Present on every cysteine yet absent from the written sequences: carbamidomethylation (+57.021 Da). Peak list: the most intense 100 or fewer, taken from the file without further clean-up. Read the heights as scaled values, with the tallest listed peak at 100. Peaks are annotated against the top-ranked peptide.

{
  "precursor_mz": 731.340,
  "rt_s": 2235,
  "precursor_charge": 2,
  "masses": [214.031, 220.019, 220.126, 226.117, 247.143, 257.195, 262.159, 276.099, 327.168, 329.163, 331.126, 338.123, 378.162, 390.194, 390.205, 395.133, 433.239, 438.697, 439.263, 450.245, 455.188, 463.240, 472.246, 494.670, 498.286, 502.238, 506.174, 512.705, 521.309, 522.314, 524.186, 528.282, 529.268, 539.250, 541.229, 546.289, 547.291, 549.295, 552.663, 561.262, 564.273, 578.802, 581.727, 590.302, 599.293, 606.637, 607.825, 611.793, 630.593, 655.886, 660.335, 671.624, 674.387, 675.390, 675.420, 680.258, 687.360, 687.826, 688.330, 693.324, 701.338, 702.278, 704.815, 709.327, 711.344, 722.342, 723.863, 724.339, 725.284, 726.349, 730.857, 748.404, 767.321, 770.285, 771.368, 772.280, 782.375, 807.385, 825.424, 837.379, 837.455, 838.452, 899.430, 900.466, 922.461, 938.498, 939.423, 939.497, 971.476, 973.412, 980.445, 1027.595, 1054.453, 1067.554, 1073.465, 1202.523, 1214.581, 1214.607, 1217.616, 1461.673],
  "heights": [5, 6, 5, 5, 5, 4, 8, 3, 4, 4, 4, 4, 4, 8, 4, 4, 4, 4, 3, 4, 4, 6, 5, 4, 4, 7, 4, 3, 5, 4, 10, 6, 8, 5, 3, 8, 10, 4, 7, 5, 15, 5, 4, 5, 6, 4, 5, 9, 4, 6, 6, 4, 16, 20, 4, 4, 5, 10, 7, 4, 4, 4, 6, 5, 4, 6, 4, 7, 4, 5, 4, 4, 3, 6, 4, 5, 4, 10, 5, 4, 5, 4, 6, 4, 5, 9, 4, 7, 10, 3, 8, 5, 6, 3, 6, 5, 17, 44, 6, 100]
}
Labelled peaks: 1461.67 precursor, 1214.61 y10, 674.39 y6, 687.83 y11++, 524.19 b4, 938.50 y8, 546.29 y5, 529.27 y5-NH3, 390.19 y3, 688.33 y11++ isotope, 939.50 y8 isotope, 1054.45 b9-H2O, 722.34 precursor-H2O++, 528.28 y5-H2O, 770.29 b6-H2O, 599.29 y10-NH3++, 837.46 y7, 472.25 y4-NH3, 395.13 b3, 506.17 b4-H2O, 838.45 y7 isotope, 973.41 b8, 1067.55 y9, 541.23 FETY internal
Best candidate: SCFETYKGVENK
Probability: 99%
Modifications: only the fixed ones
Calculated monoisotopic mass: 1460.6606 Da
Backbone bonds with an ion: 9 of 11
From protein: Probable electron transfer flavoprotein-ubiquinone oxidoreductase, mitochondrial (SPAC20G8.04c, P87111)
Location: 562-573
Order not shown by the fragments: E10-K12

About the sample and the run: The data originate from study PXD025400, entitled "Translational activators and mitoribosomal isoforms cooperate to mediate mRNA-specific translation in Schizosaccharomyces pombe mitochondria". The sample derives from Schizosaccharomyces pombe 927. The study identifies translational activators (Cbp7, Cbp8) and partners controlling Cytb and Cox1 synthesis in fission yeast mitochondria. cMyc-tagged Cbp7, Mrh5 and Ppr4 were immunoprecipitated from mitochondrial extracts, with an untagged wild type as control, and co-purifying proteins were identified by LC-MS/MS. Proteins were cut into peptides with trypsin. These spectra were measured on timsTOF Pro.